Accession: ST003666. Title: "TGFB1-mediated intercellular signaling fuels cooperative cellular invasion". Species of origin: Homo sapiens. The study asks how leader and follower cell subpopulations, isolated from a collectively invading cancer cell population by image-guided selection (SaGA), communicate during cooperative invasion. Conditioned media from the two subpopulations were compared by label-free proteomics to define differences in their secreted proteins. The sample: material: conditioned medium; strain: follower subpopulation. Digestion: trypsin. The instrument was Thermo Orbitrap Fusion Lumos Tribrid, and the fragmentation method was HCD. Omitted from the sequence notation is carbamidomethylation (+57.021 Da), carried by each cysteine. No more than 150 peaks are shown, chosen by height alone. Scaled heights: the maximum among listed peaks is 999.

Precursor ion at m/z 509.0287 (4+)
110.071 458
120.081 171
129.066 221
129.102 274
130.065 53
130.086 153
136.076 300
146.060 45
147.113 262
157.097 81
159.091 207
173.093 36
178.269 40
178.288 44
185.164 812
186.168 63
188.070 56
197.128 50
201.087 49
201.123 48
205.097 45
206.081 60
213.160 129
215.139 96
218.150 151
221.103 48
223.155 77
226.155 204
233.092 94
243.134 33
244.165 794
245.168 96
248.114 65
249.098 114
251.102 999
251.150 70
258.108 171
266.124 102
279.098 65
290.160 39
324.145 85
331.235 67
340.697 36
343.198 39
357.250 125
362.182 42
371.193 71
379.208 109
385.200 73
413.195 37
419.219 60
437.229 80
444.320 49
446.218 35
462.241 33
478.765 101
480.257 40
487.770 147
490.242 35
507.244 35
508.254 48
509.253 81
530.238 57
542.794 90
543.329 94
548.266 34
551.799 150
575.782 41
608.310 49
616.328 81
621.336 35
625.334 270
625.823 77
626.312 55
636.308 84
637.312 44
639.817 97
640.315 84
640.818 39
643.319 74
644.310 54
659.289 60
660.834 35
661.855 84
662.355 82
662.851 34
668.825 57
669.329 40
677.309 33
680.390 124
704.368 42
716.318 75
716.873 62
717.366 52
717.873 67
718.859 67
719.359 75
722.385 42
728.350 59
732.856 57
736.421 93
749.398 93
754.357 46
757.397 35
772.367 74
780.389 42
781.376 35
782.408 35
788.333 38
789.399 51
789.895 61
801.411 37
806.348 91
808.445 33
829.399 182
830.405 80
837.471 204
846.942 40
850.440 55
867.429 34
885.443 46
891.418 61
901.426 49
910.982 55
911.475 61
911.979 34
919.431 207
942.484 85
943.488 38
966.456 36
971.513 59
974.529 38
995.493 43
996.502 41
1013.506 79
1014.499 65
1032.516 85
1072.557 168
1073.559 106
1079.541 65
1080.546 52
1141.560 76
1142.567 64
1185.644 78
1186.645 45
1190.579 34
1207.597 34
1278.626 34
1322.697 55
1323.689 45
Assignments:
y1 +K 147.113
y2 +P 244.165
y3 +L 357.250
y4 +W 543.329
y5 +H 680.390
y5++ 340.697
y6 +Q 808.445
y7 +Y 971.513
y8 +T 1072.557
y9 +I 1185.644
y10 +H 1322.697
y10++ 661.855
y13++ +EIQ 846.942
y15++ +GA 910.982
b2 +IV 213.160
y1-H2O 129.102
y1-NH3 130.086
y2-H2O 226.155
y11-H2O++ 716.873
a2 185.164
internal GAE 258.108
internal EIQ 371.193
internal IQH 379.208
internal HWL 437.229
internal QHIT 480.257
internal EIQH 508.254
internal TYQH 530.238
imm H 110.071
imm Y 136.076
imm W 159.091
a2 iso1 186.168
y2 iso1 245.168
y10++ iso1 662.355
y10++ iso2 662.851
y8 iso1 1073.559
y9 iso1 1186.645
Candidate: IVGAEIQHITYQHWLPK
Probability correct: 99%
Mods: none; Molecular formula: C96H145N25O24; Theoretical neutral mass: 2032.0894 Da; Precursor mass error: -1.8 ppm; Source protein: Peroxidasin homolog (PXDN, Q92626); Observed mass: 2032.086 Da